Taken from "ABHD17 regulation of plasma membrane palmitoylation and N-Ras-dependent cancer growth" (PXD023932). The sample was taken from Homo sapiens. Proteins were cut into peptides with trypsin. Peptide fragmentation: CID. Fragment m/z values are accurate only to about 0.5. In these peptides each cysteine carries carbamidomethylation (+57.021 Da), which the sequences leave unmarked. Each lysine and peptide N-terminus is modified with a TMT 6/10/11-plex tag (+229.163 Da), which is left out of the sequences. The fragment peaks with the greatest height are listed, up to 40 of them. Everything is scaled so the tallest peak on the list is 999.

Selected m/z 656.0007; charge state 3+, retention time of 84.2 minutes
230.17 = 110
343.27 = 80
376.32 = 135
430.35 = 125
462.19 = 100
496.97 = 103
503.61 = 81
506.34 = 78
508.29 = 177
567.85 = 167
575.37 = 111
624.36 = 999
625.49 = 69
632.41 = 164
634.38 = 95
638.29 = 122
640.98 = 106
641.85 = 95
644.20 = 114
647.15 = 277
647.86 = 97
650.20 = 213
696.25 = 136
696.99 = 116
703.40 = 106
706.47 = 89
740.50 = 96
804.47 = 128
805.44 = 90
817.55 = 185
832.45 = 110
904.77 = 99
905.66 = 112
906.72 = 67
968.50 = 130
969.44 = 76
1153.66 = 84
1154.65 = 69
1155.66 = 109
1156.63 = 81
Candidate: RSEQEFQEQLESAR - secure, 99%
Formula: C79[13C]4H133N24[15N]O30; Error: +2.4 ppm; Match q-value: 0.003; Protein's organism: Homo sapiens; Termini: one end was not made by the enzyme; Order taken from the database: R1-E5, F6-Q7, S12-R14
Fragment annotation: 462.19 (y(4)), 575.37 (y(5) +L), 703.40 (y(6) +Q), 832.45 (y(7) +E), 430.35 (b(5)^2+), 567.85 (b(7)^2+ +FQ), 632.41 (b(8)^2+ +E), 696.25 (b(9)^2+ +Q), 817.55 (b(11)^2+ +LE), 343.27 (y(6)-H2O^2+), 650.20 (p-H2O^3+)